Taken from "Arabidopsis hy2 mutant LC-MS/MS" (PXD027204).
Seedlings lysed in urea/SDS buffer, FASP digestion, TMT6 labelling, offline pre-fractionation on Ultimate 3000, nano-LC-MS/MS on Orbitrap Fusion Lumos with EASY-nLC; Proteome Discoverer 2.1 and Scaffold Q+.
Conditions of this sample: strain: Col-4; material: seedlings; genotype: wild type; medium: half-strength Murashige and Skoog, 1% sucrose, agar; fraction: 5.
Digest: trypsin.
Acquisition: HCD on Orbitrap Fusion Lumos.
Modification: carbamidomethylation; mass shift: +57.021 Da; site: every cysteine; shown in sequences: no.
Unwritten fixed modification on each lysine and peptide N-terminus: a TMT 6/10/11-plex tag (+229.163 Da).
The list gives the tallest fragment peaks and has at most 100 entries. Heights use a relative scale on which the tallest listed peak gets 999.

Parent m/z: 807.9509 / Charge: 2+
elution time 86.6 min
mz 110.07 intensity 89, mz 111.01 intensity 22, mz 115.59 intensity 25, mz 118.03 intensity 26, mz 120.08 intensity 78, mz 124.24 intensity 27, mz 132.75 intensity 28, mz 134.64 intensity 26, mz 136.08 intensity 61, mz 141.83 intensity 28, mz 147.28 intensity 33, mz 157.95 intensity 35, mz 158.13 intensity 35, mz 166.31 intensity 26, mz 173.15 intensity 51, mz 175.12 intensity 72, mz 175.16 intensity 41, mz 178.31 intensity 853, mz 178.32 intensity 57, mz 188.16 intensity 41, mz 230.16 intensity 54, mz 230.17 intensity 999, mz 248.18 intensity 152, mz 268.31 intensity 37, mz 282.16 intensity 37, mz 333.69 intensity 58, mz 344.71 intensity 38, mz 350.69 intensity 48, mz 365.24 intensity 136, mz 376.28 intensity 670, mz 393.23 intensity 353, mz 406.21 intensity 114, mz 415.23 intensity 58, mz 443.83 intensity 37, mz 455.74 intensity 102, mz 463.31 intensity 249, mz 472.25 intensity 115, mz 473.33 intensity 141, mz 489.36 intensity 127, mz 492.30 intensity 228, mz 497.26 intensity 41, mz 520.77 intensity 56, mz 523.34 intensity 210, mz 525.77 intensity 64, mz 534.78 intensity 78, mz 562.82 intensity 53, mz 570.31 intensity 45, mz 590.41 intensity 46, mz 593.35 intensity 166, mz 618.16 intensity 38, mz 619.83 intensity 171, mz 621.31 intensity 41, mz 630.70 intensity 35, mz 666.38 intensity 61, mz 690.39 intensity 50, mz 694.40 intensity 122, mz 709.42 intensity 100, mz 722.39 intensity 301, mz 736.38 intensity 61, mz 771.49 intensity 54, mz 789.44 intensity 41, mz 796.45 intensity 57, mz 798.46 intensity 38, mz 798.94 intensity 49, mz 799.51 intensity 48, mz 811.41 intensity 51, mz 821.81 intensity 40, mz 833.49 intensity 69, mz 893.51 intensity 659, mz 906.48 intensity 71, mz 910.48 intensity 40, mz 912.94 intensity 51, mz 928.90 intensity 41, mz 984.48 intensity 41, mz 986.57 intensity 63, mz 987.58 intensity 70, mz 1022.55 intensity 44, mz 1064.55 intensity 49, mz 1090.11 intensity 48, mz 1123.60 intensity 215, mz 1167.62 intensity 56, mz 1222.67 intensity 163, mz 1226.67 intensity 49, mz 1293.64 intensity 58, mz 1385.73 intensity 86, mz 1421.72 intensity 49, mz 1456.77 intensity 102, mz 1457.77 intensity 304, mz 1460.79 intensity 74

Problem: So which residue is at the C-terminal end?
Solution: Lysine, written K.

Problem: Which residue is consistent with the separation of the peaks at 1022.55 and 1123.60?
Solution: gap=101.05; residue=threonine (T); residue mass=101.05

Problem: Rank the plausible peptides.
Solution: YVTEPSWFK
Posterior probability: 99%

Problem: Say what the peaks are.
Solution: y1 (376.28), y2 (523.34), y3 (709.42), y4 (796.45), y5 (893.51), y6 (1022.55), y7 (1123.60), y8 (1222.67), b1 (393.23), b2 (492.30), b3 (593.35), b4 (722.39), b6 (906.48), a1 (365.24), a4 (694.40), parent-H2O++ (798.94), imm F (120.08), imm Y (136.08), intact tag (230.17)

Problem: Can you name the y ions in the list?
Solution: y1, y2, y3, y4, y5, y6, y7 and y8.

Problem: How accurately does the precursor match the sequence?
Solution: The m/z calculates to 807.9502, so the error is +0.8 ppm.

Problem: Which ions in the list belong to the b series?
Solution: b1, b2, b3, b4 and b6.